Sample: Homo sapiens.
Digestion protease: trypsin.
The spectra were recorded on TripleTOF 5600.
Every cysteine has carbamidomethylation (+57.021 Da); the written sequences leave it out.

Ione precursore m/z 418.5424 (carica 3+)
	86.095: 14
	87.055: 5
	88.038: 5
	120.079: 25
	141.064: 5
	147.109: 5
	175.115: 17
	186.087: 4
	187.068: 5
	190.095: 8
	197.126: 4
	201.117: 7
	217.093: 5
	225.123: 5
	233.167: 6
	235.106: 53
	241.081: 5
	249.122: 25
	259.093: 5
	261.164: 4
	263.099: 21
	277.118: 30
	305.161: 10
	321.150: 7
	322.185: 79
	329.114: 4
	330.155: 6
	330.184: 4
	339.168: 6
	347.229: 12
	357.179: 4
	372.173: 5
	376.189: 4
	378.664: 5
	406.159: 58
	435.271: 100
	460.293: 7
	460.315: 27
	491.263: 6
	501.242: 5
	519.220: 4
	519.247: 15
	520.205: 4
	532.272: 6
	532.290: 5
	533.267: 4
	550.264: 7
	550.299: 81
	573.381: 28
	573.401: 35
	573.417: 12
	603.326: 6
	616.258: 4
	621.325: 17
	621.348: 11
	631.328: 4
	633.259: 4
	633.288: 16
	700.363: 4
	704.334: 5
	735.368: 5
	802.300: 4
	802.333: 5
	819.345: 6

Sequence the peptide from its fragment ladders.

The precursor is at m/z 418.5424, its charge is 3+, and its neutral mass is 1252.605 Da.

The y ladder begins at 19.018 (water plus a proton) and is read from the C-terminus:
y2 322.185: +303.167 = possibly F + R
y3 435.271: +113.086 = L/I
y4 550.299: +115.028 = D
y5 621.325: +71.026 = A
y6 735.368: +114.043 = N
Beyond the last y ion, up to the whole peptide (MH+): 518.24 = unidentified residues

b-ion ladder, read starting at the N-terminus, from a single proton (1.007):
b2 277.118: +276.111 = possibly E + F
b3 406.159: +129.041 = E
b4 519.247: +113.088 = L/I
b5 633.288: +114.041 = N
b6 704.334: +71.046 = A
b7 819.345: +115.011 = D
End of the b ladder to MH+ - H2O: 416.26 = unidentified residues

Together the steps give <gap 276.111>ELNADL<gap 303.167>, with each open stretch written as its mass. L = Leu or Ile.

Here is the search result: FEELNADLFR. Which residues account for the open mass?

276.111 = FE (calculated 276.111)
303.167 = FR (calculated 303.170)
The whole peptide comes to 1252.609 Da, against 1252.605 measured.

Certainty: confident, 99%
Fragment ions: y3+ = 435.271, y4+ = 550.299, y2+ = 322.185, b3+ = 406.159, b2+ = 277.118, a2+ = 249.122, imm F = 120.079, y5+ = 621.325, b5+ = 633.288, b4+ = 519.247, imm L/I = 86.095, y2-NH3+ = 305.161, b7+ = 819.345, y5-H2O+ = 603.326, internal ELN-H2O = 339.168, b6+ = 704.334, b7-NH3+ = 802.333, imm D = 88.038, y6+ = 735.368, imm N = 87.055, y4-H2O+ = 532.290, internal EE = 259.093, b4-H2O+ = 501.242, internal EE-H2O = 241.081, y4-NH3+ = 533.267, internal DLF = 376.189, b5-NH3+ = 616.258, internal NA = 186.087, internal ELN = 357.179